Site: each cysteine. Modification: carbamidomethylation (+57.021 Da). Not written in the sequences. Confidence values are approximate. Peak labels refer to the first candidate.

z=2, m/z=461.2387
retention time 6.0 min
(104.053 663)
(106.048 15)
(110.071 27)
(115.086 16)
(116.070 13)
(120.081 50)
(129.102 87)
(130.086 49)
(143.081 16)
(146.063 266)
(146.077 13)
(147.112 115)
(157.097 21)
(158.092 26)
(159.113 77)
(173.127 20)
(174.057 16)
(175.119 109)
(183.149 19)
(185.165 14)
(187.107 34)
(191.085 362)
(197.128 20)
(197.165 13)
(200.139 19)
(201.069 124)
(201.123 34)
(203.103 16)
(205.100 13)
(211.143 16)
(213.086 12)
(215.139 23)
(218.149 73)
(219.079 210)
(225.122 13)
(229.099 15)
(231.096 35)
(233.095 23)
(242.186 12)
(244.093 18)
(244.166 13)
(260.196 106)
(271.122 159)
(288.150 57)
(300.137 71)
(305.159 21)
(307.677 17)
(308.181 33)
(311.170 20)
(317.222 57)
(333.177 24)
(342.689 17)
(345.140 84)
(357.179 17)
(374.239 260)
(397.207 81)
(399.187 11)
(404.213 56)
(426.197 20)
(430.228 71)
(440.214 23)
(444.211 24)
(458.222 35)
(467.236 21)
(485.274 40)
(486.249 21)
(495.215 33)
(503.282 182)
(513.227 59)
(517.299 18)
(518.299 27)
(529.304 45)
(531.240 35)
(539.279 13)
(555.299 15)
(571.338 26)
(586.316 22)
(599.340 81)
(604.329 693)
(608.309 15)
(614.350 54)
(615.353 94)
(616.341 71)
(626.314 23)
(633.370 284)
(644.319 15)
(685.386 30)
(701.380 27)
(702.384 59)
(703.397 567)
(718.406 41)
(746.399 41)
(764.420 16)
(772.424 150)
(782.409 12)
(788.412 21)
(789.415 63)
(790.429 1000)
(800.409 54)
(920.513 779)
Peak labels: [(147.112, "y1"), (260.196, "y2"), (317.222, "y3"), (374.239, "y4"), (503.282, "y5"), (604.329, "y6"), (703.397, "y7"), (790.429, "y8"), (219.079, "b2"), (129.102, "y1-H2O"), (130.086, "y1-NH3"), (242.186, "y2-H2O"), (485.274, "y5-H2O"), (586.316, "y6-H2O"), (685.386, "y7-H2O"), (772.424, "y8-H2O"), (201.069, "b2-H2O"), (300.137, "b3-H2O"), (191.085, "a2"), (159.113, "int SV-CO"), (173.127, "int VT-CO"), (187.107, "int SV"), (201.123, "int VT"), (203.103, "int TE-CO"), (213.086, "int TE-H2O"), (231.096, "int TE"), (244.093, "int EGG"), (345.140, "int TEGG"), (357.179, "int EGGI"), (104.053, "imm M")]
Matches:
1) MSVTEGGIK 0.99
Modifications: none; Theoretical neutral mass: 920.4637 Da; Precursor error: -0.9 ppm; Intensity explained: 59%; Cleavages seen: 8 of 8; Precursor neutral mass: 920.463 Da

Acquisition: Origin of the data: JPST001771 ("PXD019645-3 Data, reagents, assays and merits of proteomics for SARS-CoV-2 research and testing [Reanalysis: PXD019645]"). Recorded for this sample: material: cells. Peptides were produced with trypsin as the protease. Acquired on Orbitrap Fusion Lumos.